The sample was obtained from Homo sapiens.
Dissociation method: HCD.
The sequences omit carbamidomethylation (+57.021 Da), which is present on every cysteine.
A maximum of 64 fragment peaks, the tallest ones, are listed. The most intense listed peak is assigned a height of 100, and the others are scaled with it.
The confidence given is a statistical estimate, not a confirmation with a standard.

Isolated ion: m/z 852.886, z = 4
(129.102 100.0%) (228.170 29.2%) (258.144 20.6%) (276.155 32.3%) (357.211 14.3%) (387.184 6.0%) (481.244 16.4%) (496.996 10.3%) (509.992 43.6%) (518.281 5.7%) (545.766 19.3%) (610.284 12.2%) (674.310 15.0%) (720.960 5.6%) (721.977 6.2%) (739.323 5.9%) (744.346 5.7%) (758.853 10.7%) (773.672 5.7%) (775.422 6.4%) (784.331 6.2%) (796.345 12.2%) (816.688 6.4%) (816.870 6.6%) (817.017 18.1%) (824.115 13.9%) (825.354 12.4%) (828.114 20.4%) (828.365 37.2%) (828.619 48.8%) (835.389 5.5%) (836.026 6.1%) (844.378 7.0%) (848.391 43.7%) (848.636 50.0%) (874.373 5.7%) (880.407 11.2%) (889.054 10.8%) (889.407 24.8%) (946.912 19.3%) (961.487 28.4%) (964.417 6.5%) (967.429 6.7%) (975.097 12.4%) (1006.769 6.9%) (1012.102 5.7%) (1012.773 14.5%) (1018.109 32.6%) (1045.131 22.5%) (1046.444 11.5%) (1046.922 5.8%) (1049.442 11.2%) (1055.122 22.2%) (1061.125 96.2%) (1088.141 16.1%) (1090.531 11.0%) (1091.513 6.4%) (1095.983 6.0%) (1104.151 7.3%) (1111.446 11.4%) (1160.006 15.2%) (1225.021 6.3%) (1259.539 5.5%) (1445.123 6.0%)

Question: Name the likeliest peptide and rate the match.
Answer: VKEEEEEKEEEKDKGDEEEEGEEKLEEK - 99%

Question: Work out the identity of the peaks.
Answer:
- y1-H2O, 129.102
- y26^3, 1061.125
- p-NH3^4, 848.636
- y27^4 2nd isotope, 828.619
- p-H2O^4, 848.391
- y27^4 isotope, 828.365
- y25^3, 1018.109
- y2, 276.155
- b2, 228.170
- y8, 961.487
- y15^2, 889.407
- b26^3, 1045.131
- y2-H2O, 258.144
- y27^4, 828.114
- y9^2, 545.766
- y16^2, 946.912
- b20^3 isotope, 817.017
- y8^2, 481.244
- b27^3, 1088.141
- b19^2, 1160.006
- y17^3, 674.310
- b3, 357.211
- y24^3, 975.097
- y14^2, 825.354
- y10^2, 610.284
- b14^2, 880.407
- y9, 1090.531
- y22^3, 889.054
- b12^2, 758.853
- b24^3, 964.417
- b20^3, 816.688
- y6, 775.422
- y3-H2O, 387.184
- y12^2, 739.323
- b19^3, 773.672
- y4, 518.281
- b6, 744.346